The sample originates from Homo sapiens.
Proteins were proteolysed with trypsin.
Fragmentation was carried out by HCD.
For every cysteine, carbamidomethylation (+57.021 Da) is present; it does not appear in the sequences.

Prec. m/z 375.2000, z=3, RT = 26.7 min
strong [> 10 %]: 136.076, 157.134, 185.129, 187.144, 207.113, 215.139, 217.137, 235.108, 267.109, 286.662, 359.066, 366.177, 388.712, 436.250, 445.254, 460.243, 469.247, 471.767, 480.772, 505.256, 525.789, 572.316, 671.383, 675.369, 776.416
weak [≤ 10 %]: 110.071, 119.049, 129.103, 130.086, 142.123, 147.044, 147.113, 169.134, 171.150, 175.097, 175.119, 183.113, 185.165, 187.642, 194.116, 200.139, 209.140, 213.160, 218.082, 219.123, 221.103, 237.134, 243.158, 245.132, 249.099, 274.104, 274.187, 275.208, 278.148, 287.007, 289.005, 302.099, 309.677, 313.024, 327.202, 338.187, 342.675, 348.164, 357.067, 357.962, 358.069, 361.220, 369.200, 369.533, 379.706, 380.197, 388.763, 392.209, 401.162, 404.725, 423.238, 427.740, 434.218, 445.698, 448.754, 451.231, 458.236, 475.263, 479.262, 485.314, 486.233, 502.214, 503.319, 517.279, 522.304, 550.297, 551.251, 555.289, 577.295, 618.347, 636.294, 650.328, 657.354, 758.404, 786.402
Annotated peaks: y1 +R 175.119, y4 +Q(+0.98)KW 618.347, y4²⁺ 309.677, y5 +G 675.369, y5²⁺ 338.187, y6 +T 776.416, y6²⁺ 388.712, y7²⁺ +L 445.254, y8²⁺ +A 480.772, b2 +YA 235.108, y6-H2O 758.404, y6-H2O²⁺ 379.706, y6-NH3²⁺ 380.197, y7-H2O²⁺ 436.250, y8-H2O²⁺ 471.767, a2 207.113, precursor-H2O³⁺ 369.200, precursor-NH3³⁺ 369.533, internal AL-CO 157.134, internal AL 185.129, immonium Y 136.076
Potential peptides: {"YALTGQ(+0.98)KWR": "95%"}
Modified residues: deamidation on Q6
Mass error: -3.6 ppm
Matched intensity: 56%
Bonds covered: 6 of 8
Protein: Matrix metalloproteinase-24 (MMP24, Q9Y5R2)
Position in protein: 156-164
Residues the ladder does not order: Q6-W8